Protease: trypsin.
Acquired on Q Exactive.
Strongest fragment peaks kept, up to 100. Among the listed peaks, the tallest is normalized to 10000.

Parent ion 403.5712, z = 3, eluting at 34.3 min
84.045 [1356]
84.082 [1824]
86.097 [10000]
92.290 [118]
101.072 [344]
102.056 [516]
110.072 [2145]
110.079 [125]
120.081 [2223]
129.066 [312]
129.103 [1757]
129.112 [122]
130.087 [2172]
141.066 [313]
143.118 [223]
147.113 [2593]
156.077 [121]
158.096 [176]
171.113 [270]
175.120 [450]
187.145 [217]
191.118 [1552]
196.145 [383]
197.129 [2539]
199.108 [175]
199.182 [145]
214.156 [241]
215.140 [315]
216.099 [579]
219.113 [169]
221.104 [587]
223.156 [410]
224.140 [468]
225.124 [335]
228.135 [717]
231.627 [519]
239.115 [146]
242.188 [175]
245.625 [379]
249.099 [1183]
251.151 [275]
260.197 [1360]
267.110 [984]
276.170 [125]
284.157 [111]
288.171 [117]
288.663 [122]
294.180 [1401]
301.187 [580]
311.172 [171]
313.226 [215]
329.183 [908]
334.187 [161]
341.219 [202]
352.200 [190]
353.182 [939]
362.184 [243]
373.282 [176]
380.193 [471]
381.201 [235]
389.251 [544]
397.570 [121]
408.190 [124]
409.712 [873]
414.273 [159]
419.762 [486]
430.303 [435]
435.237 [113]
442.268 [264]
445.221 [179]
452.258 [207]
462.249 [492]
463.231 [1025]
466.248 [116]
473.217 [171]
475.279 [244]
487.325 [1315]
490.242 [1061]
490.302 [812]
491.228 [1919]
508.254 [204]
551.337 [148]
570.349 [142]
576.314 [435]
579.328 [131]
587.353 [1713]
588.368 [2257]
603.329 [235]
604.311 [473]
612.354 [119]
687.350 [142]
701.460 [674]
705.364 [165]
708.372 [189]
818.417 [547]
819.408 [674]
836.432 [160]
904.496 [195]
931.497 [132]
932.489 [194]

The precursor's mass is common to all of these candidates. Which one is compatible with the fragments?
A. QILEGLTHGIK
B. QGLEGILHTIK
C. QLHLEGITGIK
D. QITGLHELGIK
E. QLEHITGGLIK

E, QLEHITGGLIK. Matches among the b and y ions: 2 for A, 2 for B, 4 for C, 3 for D and 12 for E.

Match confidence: 0.99
Peaks accounted for:
imm(E-H2O) 84.045
imm(K-NH3) 84.082
imm(L/I) 86.097
a1 101.072
imm(E) 102.056
imm(H) 110.072
y1-H2O 129.103
y1-NH3 130.087
internal GL-CO 143.118
y1 147.113
internal GL 171.113
y3++ 187.145
internal IT-H2O 197.129
a2 214.156
internal IT 215.140
internal TGG 216.099
internal HI-CO 223.156
b2-H2O 224.140
b2-NH3 225.124
internal GGL 228.135
internal EH-CO 239.115
y2-H2O 242.188
b4-H2O++ 245.625
internal EH-H2O 249.099
internal HI 251.151
y2 260.197
internal EH 267.110
b5++ 311.172
internal ITGG 329.183
internal HIT-H2O 334.187
internal GGLI 341.219
internal HIT 352.200
b3-H2O 353.182
internal LEH-H2O 362.184
y3 373.282
internal LEH 380.193
b7-H2O++ 381.201
p-H2O+++ 397.570
b8-H2O++ 409.712
y8++ 419.762
y4 430.303
y9-H2O++ 475.279
y5 487.325
b4-H2O 490.242
b4-NH3 491.228
b4 508.254
y6 588.368
b5-H2O 603.329
b5-NH3 604.311
y7 701.460
b6-NH3 705.364
b8-H2O 818.417
b8-NH3 819.408
b8 836.432
b9-H2O 931.497
b9-NH3 932.489